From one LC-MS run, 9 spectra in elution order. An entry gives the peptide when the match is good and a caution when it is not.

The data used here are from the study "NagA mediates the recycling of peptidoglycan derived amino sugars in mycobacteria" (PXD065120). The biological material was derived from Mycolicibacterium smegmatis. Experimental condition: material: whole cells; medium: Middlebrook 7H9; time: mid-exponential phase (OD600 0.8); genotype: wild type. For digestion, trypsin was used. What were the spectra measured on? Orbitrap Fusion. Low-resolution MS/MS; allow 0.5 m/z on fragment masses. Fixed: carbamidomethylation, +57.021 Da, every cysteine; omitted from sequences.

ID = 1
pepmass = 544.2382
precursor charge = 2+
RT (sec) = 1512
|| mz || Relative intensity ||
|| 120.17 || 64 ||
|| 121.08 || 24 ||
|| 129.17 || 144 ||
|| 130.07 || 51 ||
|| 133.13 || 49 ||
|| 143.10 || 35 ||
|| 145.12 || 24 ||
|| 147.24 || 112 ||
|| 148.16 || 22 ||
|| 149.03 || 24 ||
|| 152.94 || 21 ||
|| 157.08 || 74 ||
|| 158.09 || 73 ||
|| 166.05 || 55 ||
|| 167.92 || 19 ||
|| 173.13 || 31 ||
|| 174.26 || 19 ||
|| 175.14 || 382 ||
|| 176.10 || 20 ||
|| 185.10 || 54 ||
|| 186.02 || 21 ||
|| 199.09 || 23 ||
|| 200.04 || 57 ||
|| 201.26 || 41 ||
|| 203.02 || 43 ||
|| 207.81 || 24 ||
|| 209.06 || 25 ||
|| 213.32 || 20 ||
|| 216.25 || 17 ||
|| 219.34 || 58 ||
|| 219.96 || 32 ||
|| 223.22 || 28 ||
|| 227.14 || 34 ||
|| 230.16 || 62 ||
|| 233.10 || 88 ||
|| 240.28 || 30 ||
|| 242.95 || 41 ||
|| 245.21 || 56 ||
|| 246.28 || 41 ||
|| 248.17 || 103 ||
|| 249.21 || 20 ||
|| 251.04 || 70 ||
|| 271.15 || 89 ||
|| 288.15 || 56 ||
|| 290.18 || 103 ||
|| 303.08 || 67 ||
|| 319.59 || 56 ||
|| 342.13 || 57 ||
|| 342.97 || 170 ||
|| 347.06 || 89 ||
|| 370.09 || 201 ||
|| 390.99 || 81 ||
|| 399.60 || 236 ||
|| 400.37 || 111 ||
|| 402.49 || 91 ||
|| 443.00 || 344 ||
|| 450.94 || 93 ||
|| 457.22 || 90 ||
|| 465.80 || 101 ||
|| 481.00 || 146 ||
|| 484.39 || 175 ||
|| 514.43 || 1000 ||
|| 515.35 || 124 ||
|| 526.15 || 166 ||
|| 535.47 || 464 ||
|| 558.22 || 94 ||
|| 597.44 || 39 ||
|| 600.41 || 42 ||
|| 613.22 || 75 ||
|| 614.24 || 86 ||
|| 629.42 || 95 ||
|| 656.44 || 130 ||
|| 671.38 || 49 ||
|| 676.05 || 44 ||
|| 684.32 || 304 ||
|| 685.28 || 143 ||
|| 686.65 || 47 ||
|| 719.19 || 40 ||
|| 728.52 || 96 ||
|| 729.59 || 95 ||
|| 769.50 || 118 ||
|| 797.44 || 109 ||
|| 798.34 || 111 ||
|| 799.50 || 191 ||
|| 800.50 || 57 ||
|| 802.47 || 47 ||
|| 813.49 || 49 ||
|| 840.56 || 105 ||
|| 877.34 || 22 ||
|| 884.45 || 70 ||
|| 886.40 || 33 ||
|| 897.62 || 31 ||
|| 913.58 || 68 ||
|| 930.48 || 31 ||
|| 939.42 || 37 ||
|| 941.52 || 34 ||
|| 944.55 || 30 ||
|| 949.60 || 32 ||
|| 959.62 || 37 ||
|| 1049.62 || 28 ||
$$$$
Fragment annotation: none made
Candidates: not identified
Precursor neutral mass: 1086.462 Da

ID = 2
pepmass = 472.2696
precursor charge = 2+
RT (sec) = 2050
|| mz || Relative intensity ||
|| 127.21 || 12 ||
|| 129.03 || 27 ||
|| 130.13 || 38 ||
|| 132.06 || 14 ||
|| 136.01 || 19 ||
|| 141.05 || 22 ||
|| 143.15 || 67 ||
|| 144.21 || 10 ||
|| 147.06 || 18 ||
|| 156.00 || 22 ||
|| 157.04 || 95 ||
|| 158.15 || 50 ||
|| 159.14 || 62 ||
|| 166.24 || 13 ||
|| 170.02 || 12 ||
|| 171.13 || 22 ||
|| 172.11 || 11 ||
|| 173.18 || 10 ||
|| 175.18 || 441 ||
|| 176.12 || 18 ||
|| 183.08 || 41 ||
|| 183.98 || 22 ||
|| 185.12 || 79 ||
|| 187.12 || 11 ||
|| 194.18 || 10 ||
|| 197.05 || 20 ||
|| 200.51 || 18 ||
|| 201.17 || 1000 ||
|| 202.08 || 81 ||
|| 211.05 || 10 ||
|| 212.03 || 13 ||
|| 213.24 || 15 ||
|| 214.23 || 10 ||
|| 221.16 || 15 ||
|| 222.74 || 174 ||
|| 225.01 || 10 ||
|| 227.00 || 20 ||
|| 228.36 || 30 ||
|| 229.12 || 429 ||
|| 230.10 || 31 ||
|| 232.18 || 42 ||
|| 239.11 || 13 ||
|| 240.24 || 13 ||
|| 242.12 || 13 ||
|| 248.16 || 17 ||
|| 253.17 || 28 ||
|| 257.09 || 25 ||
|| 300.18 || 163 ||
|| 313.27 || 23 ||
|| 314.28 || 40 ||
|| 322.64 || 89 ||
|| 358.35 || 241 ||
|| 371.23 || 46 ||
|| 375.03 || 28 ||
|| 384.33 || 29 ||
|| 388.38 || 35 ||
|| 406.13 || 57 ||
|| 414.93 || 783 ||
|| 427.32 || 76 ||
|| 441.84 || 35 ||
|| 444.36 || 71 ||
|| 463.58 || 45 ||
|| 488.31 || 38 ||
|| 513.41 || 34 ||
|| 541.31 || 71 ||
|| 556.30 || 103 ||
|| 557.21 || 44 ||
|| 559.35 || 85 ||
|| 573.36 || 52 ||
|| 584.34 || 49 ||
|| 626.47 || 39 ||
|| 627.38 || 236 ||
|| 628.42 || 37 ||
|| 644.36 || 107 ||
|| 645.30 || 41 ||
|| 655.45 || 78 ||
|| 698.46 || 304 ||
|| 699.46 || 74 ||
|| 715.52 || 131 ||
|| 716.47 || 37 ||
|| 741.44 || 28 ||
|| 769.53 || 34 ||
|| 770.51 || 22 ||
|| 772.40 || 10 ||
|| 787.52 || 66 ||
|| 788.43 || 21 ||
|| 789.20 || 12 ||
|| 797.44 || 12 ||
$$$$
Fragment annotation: y1 175.18, a2 201.17, b2 229.12, b3 300.18, y2-H2O 313.27, y2-NH3 314.28, y5++ 322.64, y6++ 358.35, b4 371.23, y7++ 414.93, y3-NH3 427.32, y3 444.36, y4-NH3 556.30, y4-NH3 M+1 557.21, y4 573.36, y5-H2O 626.47, y5-NH3 627.38, y5-NH3 M+1 628.42, y5 644.36, y5 M+1 645.30, y6-NH3 698.46, y6-NH3 M+1 699.46, y6 715.52, y6 M+1 716.47, a7 741.44, b7 769.53
Candidates:
* DLAAELRR (confidence 0.95)
Elemental formula: C39H70N14O13
Organism: Mycolicibacterium smegmatis
Precursor neutral mass: 942.525 Da
Order not fixed by the main ion series: L6-R7

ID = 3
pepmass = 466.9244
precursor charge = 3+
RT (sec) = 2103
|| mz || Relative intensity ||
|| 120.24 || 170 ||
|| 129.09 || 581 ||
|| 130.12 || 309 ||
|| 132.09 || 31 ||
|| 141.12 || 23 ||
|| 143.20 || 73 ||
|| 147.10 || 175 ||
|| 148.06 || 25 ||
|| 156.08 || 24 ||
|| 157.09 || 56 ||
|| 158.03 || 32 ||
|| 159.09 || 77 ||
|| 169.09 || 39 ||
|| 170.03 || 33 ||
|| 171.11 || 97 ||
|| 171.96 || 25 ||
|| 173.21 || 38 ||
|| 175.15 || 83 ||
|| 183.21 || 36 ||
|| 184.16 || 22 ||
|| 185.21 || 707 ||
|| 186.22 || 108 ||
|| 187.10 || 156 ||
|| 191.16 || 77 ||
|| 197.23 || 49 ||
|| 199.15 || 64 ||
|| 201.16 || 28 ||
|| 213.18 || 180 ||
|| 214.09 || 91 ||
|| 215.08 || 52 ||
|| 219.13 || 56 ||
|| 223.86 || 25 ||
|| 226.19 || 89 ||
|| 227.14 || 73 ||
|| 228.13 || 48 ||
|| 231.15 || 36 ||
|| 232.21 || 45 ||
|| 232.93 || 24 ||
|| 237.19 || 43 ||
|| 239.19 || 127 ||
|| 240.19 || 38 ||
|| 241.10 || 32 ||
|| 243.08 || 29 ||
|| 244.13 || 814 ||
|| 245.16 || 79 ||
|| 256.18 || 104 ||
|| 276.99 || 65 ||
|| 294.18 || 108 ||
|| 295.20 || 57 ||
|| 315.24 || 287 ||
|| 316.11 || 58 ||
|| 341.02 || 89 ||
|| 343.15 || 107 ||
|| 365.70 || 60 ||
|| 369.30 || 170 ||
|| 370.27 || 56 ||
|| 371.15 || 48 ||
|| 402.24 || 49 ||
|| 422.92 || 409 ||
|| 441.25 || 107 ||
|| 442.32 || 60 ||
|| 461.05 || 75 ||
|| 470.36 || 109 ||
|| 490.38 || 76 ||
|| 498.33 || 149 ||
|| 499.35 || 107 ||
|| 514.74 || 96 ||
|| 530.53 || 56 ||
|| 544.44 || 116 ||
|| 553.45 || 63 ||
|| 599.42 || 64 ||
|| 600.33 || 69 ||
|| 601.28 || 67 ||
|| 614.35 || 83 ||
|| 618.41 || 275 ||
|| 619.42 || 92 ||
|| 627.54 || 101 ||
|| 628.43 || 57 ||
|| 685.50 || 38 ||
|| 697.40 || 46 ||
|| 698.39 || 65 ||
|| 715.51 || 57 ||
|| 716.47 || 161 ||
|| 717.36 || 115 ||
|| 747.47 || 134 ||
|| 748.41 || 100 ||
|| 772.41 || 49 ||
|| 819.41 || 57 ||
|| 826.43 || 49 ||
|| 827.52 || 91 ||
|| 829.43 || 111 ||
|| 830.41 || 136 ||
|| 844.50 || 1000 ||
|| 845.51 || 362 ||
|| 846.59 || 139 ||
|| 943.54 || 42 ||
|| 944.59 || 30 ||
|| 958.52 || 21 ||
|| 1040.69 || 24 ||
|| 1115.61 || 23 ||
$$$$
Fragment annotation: y1-H2O 129.09, y1 147.10, b4++ 171.11, a2 185.21, b2 213.18, y2-H2O or y6-H2O+++ 244.13, a3 256.18, y8+++ 315.24, y7++ 422.92, y5 618.41, y5 M+1 619.42, y6 747.47, y7 844.50, y7 M+1 845.51, y8 943.54, y8 M+1 944.59, y10 1115.61
Candidates:
* IVAGDVPESLRDK (confidence 0.90)
Elemental formula: C60H103N17O21
Precursor neutral mass: 1397.751 Da
Order not fixed by the main ion series: I1-V2, S9-D12

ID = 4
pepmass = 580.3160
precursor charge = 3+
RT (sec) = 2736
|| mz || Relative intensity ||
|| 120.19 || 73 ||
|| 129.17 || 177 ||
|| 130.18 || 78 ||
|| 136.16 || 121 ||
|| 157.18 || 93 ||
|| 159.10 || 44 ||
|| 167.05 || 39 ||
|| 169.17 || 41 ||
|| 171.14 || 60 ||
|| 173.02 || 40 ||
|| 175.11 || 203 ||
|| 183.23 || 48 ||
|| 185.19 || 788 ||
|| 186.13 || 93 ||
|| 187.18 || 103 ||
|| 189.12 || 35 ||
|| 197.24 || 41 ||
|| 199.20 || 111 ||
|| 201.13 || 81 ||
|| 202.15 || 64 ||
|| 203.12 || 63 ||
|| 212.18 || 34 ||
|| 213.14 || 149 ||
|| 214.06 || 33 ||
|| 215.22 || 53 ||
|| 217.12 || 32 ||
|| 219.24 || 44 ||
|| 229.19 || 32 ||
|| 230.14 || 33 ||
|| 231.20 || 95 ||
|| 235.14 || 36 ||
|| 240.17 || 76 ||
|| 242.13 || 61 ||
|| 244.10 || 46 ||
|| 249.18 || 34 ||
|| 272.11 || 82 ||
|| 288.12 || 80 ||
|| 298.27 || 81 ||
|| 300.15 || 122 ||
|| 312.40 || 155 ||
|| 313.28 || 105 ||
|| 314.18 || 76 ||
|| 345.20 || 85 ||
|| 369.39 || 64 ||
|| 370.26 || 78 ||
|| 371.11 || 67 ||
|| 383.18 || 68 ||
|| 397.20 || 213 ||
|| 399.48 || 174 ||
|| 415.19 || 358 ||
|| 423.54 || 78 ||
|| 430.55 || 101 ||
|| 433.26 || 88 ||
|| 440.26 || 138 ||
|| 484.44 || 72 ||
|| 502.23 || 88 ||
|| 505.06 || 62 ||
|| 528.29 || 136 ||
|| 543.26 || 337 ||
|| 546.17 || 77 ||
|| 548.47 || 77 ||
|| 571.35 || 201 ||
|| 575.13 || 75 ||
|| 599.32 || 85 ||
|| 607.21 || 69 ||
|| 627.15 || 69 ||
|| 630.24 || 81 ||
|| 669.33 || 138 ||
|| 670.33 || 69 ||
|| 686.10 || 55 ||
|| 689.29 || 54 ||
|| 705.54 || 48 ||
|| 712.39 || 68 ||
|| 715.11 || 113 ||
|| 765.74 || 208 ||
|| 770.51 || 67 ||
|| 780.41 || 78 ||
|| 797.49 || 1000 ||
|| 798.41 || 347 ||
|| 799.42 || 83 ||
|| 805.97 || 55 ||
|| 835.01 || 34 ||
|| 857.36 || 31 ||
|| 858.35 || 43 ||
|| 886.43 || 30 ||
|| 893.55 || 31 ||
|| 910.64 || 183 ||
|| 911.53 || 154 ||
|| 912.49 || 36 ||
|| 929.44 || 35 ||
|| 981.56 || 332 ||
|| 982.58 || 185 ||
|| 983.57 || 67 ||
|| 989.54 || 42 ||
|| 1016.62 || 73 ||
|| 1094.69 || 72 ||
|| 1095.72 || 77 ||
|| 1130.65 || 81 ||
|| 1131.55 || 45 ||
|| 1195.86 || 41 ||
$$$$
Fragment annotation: y1-H2O 129.17, a2 185.19, b2 213.14, y2-NH3 244.10, y3-H2O or a3 300.15, y4-H2O 397.20, y7++ or y11+++ 399.48, y4 or b8++ 415.19, y12+++ 433.26, y5 571.35, y7-NH3 780.41, y7 797.49, y7 M+1 798.41, y8-NH3 893.55, y8 910.64, y9 981.56, y9 M+1 982.58, y10 1094.69
Candidates:
* VIDDTTIAIPERPGNK (confidence 0.90)
Elemental formula: C75H127N21O26
Precursor neutral mass: 1737.926 Da
Order not fixed by the main ion series: V1-I2, P10-E11, R12-K16

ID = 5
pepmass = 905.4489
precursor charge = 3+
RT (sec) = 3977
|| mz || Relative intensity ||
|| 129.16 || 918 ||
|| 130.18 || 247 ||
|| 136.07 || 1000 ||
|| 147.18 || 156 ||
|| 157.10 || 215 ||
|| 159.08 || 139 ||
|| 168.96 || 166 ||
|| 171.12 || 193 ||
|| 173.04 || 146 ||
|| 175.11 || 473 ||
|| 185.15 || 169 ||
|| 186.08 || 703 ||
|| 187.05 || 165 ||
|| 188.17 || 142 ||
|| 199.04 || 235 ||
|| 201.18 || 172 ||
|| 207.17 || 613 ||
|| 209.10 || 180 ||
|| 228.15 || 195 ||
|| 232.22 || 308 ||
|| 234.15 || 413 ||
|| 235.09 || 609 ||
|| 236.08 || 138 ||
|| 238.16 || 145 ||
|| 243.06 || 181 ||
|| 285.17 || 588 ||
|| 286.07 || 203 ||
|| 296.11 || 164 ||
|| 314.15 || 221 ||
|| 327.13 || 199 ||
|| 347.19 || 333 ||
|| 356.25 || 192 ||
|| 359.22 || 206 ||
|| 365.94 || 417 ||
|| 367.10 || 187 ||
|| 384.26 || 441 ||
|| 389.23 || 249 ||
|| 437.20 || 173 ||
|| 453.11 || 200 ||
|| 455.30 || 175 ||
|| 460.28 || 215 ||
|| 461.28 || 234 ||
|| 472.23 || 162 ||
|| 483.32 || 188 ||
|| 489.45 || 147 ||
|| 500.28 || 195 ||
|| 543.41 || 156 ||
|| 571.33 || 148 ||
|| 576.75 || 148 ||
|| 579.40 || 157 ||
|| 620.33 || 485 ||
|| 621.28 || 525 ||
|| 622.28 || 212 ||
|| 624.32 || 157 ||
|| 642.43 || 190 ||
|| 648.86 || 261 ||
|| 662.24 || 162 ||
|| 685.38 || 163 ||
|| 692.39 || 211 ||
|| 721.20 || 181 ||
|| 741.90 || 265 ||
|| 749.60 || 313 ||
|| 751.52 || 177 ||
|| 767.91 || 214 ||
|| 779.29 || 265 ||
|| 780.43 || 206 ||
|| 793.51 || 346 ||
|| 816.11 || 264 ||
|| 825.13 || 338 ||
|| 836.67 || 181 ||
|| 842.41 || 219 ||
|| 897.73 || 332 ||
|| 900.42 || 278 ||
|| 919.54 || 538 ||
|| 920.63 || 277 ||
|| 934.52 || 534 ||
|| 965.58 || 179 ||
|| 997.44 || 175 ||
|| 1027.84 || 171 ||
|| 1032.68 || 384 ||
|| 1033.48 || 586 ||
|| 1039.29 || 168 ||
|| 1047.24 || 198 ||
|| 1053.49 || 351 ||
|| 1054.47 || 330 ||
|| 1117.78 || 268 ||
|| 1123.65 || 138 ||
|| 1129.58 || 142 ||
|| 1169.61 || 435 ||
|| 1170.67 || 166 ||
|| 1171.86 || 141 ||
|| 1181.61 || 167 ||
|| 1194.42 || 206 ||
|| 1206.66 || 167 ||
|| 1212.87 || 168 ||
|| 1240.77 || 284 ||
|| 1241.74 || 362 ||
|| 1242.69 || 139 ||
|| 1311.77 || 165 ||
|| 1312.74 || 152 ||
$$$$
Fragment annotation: none made
Candidates: unassigned
Precursor neutral mass: 2713.325 Da

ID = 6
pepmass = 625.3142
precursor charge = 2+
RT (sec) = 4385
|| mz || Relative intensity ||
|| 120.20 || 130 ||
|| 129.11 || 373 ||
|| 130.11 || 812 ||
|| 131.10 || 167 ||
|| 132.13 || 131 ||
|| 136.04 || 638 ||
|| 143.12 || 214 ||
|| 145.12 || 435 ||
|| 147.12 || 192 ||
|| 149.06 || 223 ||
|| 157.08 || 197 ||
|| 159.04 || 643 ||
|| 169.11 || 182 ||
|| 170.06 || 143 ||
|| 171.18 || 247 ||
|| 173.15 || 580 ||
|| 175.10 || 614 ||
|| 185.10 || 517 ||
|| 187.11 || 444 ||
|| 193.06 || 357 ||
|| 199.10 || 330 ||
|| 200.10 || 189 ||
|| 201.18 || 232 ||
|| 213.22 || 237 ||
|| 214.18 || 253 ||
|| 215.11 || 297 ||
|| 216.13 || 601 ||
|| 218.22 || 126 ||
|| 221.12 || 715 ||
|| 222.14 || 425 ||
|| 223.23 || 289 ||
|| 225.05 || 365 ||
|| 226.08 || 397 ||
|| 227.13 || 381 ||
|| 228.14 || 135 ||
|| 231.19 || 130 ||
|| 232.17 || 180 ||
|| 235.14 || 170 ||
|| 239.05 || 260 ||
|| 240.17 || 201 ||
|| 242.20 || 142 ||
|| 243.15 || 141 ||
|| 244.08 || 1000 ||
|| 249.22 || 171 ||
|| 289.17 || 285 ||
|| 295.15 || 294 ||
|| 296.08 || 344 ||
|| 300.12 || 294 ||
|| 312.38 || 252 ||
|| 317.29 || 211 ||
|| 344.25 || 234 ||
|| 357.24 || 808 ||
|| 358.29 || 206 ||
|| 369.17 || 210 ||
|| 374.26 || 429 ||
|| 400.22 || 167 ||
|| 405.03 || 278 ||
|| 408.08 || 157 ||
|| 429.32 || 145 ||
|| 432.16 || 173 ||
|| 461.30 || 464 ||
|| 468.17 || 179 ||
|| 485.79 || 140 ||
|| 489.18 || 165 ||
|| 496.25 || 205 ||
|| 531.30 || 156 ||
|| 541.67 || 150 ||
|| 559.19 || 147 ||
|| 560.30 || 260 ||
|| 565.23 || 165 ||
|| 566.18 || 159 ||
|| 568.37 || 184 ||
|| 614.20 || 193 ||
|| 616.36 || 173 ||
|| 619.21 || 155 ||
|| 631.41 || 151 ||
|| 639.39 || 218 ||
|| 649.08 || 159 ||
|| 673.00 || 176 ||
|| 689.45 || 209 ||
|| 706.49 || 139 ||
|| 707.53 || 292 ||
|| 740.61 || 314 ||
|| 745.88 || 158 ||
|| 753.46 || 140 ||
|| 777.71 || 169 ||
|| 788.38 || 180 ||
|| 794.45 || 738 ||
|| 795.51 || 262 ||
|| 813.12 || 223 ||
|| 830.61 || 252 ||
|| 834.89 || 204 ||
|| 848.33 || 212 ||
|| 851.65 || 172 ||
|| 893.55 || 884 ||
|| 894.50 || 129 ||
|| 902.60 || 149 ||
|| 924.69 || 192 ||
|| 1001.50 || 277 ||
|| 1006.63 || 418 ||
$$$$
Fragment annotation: Imm-F 120.20, y1-H2O 129.11, y1 147.12, Imm-W 159.04, a2 216.13, b2-H2O 226.08, b2 244.08, y3 374.26, y4 560.30, parent-H2O++ 616.36, y5 689.45, y8 1006.63
Candidates:
* NEVFAEWINK (confidence 0.85)
* another sequence or form (confidence 0.15)
Elemental formula: C58H84N14O17
Precursor neutral mass: 1248.614 Da
Order not fixed by the main ion series: N1-E2, V3-A5, I8-N9

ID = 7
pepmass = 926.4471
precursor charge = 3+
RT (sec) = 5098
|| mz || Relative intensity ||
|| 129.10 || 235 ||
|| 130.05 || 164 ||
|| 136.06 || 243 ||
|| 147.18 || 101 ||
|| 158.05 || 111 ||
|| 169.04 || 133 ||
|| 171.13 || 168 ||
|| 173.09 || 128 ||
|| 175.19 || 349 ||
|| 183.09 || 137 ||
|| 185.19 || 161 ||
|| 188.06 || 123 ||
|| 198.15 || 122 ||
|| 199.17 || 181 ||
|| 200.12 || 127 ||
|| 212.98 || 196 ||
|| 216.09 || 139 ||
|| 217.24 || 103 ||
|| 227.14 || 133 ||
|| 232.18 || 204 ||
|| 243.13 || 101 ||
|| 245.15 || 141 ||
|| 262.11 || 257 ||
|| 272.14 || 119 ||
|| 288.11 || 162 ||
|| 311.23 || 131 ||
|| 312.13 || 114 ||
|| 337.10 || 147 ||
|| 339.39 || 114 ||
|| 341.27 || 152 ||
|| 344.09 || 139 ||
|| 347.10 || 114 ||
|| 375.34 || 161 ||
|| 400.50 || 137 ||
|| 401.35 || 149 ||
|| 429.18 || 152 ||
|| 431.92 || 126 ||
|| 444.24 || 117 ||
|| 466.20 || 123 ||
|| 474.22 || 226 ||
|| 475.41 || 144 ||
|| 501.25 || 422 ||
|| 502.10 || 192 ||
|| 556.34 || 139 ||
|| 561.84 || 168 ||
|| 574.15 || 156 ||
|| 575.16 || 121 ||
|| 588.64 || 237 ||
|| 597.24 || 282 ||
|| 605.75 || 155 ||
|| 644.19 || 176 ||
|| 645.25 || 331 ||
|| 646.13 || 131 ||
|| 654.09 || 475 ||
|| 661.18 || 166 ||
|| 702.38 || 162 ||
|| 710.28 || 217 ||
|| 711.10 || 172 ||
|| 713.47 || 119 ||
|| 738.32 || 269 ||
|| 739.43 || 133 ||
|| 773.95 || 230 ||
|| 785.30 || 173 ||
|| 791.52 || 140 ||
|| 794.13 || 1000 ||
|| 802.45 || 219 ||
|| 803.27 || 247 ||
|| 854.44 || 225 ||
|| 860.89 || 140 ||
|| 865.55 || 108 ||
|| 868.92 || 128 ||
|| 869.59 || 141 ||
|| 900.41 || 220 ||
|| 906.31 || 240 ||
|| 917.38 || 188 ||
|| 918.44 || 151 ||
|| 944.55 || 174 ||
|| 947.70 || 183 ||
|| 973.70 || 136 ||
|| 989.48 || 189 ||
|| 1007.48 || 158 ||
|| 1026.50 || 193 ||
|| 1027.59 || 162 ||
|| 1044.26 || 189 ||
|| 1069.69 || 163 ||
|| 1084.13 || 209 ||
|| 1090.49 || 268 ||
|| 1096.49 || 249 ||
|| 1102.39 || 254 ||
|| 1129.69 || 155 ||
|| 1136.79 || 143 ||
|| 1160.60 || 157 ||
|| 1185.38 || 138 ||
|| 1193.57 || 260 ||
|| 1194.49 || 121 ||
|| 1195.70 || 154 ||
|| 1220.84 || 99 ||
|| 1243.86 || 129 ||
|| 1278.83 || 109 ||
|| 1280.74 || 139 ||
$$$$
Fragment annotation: y1 175.19, y2-H2O 288.11, b3 344.09, y5 645.25, y5 M+1 646.13, y15++ 773.95, b8-H2O 785.30, y16++ 802.45, b8 803.27, y8 917.38
Candidates:
* ITEGAAM(ox)IRSKGEAGTGDVSNATTHMR (confidence 0.30)
* another sequence or form (confidence 0.70)
Precursor neutral mass: 2776.319 Da

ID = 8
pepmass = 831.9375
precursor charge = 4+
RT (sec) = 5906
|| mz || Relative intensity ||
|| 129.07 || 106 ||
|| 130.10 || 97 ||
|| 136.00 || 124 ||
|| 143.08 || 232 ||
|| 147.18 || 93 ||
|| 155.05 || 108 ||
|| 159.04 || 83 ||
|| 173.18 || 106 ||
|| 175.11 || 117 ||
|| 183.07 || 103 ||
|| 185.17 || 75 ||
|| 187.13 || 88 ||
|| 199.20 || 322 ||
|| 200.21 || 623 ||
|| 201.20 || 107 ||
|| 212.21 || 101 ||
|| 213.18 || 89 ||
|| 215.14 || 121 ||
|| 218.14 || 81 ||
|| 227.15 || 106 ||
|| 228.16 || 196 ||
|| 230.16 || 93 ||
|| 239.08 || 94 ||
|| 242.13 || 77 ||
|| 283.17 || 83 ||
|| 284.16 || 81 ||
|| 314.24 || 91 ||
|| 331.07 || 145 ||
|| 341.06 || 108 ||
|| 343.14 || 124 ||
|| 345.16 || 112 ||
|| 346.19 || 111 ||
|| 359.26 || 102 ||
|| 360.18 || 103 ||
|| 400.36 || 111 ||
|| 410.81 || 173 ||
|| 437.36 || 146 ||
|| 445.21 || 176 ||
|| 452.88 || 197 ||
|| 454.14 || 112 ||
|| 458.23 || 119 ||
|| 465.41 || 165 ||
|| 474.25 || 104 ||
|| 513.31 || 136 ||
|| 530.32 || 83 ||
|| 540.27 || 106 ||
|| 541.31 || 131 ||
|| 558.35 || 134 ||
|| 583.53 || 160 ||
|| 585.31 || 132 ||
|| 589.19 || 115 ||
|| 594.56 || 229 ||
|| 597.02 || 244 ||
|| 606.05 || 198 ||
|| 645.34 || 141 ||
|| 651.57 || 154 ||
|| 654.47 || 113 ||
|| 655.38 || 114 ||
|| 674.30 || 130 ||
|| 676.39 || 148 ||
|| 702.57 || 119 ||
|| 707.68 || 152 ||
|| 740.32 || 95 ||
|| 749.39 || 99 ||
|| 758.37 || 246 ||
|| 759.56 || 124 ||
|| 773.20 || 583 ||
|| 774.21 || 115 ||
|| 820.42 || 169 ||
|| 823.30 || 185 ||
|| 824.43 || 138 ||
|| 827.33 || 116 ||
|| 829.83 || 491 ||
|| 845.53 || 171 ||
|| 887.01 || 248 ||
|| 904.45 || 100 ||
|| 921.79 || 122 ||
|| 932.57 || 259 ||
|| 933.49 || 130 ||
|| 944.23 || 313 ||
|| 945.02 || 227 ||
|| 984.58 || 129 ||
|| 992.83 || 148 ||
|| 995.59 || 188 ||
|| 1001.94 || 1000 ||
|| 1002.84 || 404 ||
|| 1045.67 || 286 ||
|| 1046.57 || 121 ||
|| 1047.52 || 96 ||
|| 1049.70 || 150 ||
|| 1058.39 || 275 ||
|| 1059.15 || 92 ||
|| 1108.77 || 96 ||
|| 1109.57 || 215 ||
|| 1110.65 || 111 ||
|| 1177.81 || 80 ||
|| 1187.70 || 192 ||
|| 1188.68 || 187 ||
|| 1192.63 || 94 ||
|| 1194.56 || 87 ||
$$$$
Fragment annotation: b2 143.08, y1 175.11, y6 645.34
Candidates:
* AAEGDLVGLRLTDQGLALETIETVVDADIGNR (confidence 0.40)
* another sequence or form (confidence 0.60)
Precursor neutral mass: 3323.721 Da

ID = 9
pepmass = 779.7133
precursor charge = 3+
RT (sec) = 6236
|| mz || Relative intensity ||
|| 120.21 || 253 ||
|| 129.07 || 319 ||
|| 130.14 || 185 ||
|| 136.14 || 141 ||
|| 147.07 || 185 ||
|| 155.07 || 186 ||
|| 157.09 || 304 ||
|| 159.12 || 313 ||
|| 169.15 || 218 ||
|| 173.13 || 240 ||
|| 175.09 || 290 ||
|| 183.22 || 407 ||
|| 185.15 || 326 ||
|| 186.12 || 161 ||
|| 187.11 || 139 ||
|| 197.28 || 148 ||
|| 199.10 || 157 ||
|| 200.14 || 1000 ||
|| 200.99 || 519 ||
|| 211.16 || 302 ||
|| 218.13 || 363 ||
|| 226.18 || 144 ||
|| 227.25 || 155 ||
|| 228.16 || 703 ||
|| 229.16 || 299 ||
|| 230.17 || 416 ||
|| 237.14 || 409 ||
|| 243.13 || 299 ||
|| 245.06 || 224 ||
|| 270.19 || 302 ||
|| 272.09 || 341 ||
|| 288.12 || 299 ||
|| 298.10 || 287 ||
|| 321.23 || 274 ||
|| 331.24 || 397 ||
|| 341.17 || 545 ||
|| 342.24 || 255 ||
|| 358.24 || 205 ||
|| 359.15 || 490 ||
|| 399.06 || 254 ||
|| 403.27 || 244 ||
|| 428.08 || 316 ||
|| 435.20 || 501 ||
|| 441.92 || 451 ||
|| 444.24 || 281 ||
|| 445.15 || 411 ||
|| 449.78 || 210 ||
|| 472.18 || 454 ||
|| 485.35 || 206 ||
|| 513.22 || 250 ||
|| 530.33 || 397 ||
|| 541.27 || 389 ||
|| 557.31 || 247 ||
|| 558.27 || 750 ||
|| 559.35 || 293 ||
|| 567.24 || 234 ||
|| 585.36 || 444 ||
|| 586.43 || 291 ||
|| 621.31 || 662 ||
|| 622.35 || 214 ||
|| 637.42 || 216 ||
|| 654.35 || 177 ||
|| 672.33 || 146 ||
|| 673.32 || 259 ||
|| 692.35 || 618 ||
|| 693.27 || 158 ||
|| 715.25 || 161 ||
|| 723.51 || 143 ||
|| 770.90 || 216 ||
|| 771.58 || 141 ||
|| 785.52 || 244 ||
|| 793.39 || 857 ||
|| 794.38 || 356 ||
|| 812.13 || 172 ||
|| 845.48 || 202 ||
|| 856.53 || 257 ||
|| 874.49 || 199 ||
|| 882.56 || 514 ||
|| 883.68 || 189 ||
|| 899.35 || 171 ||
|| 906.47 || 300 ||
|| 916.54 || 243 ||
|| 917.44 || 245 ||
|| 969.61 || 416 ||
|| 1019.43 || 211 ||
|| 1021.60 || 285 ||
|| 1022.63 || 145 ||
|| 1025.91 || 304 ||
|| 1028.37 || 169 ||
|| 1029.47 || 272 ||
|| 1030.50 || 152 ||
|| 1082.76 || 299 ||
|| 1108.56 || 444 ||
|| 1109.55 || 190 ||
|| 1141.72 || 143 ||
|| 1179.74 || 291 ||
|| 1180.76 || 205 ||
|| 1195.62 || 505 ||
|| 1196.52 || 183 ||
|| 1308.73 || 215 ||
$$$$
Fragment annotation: none made
Candidates: unknown
Precursor neutral mass: 2336.118 Da